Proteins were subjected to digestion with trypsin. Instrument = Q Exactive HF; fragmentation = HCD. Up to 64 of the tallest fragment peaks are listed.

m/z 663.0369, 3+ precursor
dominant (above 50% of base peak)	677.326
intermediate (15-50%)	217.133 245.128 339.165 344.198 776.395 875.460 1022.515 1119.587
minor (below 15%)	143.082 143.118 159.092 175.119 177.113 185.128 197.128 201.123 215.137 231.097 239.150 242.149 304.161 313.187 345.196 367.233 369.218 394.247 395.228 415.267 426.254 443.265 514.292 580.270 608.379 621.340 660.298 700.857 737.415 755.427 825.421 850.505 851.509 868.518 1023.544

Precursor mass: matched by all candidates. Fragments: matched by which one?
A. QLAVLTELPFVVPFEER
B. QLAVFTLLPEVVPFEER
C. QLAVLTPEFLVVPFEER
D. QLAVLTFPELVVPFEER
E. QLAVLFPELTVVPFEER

A - QLAVLTELPFVVPFEER.

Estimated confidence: 99%
What each peak is:
  175.119 y1
  304.161 y2
  580.270 y4
  677.326 y5
  339.165 y5++
  776.395 y6
  875.460 y7
  1022.515 y8
  1119.587 y9
  242.149 b2
  313.187 b3
  755.427 b7
  868.518 b8
  660.298 y5-NH3
  394.247 b4-H2O
  395.228 b4-NH3
  608.379 b6-H2O
  737.415 b7-H2O
  850.505 b8-H2O
  185.128 int. LA
  197.128 int. VP
  215.137 int. LT
  217.133 int. PF-CO
  231.097 int. TE
  245.128 int. PF
  344.198 int. PFV
  443.265 int. PFVV